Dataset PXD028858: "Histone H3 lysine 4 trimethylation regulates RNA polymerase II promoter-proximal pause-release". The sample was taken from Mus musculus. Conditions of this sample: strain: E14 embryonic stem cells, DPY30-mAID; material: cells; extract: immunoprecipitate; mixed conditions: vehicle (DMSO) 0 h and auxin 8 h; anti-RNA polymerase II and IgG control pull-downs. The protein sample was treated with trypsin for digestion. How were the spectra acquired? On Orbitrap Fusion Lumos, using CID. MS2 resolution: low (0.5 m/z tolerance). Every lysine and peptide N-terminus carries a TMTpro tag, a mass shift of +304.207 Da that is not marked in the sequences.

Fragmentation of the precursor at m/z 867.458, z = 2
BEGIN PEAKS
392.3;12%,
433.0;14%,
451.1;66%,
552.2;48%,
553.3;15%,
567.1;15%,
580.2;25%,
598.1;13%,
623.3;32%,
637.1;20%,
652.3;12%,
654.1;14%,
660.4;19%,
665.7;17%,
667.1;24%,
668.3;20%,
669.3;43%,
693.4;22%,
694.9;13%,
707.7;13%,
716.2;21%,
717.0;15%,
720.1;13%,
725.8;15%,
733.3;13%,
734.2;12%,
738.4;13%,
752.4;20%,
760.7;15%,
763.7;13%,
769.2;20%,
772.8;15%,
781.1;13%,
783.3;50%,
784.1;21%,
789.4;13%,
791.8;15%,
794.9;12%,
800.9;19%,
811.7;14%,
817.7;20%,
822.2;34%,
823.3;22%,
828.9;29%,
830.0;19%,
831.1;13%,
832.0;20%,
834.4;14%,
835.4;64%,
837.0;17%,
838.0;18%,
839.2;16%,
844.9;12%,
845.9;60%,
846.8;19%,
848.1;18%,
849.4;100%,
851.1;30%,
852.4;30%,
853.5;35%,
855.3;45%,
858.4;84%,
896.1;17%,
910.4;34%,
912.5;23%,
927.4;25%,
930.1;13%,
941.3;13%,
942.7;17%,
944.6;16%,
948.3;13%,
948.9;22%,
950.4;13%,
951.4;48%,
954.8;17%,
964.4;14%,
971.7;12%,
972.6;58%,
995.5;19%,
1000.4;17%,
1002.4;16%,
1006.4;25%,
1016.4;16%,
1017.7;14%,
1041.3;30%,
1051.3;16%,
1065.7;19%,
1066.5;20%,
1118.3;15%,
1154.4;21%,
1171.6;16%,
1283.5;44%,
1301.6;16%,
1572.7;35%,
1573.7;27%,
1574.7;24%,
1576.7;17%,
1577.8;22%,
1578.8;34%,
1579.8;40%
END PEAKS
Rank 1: SFEDEEIQ[Deamidated]K
Conf.: 99%
Modifications: deamidation on Q8 | Intensity explained: 22% | Measured neutral mass: 1732.901 Da | Order not shown by the fragments: F2-E3
Annotated peaks: 392.3 (b1); 451.1 (y1); 580.2 (y2); 668.3 (b3); 693.4 (y3); 783.3 (b4); 784.1 (b4 isotope); 822.2 (y4); 823.3 (y4 isotope); 858.4 (parent-H2O^2); 951.4 (y5); 1041.3 (b6); 1066.5 (y6); 1154.4 (b7); 1283.5 (b8)